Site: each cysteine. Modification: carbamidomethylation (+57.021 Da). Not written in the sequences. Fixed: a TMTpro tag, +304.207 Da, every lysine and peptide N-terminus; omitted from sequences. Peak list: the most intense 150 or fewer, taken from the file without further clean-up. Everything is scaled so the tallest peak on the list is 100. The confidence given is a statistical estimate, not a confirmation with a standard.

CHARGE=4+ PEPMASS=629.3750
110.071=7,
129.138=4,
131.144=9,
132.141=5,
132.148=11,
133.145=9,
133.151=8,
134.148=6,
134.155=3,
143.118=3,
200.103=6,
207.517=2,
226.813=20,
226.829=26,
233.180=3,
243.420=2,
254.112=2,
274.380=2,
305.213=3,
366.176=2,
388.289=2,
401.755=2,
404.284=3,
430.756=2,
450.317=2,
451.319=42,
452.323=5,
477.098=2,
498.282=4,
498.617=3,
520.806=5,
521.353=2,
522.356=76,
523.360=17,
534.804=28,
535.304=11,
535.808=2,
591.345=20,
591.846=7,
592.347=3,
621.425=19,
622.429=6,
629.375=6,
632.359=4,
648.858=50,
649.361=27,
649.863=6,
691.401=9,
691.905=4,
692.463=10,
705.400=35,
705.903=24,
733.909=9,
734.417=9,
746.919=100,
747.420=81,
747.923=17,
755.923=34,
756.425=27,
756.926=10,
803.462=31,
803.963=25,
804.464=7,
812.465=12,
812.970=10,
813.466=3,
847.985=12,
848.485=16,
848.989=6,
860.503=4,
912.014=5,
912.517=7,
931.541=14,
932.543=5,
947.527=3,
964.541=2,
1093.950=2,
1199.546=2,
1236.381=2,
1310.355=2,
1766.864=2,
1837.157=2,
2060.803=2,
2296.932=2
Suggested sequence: VVDQ[+0.9840]LAHIDLTLAQAVAK
Confidence: 0.90
Mods: deamidation on Q4; Chemical formula: C101[13C]14H194N24[15N]4O33; Precursor error: -0.2 ppm; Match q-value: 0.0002; Stretches of unproven order: V2-L5
Peaks accounted for: imm(H) (110.071), tag reporter (129.138), tag reporter (131.144), tag reporter (132.141), tag reporter (132.148), tag reporter (133.145), tag reporter (133.151), tag reporter (134.148), tag reporter (134.155), internal AQ (200.103), intact tag (305.213), internal HID (366.176), b1 (404.284), y1 (451.319), y1 isotope (452.323), y2 (522.356), y2 isotope (523.360), b7++ (534.804), b7++ isotope (535.304), b7++ 2nd isotope (535.808), b8++ (591.345), b8++ isotope (591.846), b8++ 2nd isotope (592.347), y3 (621.425), y3 isotope (622.429), p++++ (629.375), b9++ (648.858), b9++ isotope (649.361), b9++ 2nd isotope (649.863), y4 (692.463), b10++ (705.400), b10++ isotope (705.903), b11-H2O++ (746.919), b11-H2O++ isotope (747.420), b11-H2O++ 2nd isotope (747.923), b11++ (755.923), b11++ isotope (756.425), b11++ 2nd isotope (756.926), b12-H2O++ (803.462), b12-H2O++ isotope (803.963), b12-H2O++ 2nd isotope (804.464), b12++ (812.465), b12++ isotope (812.970), b12++ 2nd isotope (813.466), b13++ (847.985), b13++ isotope (848.485), b13++ 2nd isotope (848.989), b5 (860.503), b14++ (912.014), b14++ isotope (912.517), b6 (931.541), b6 isotope (932.543), b15++ (947.527)

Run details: Enzyme used for proteolysis: trypsin. Spectra from Orbitrap Fusion Lumos.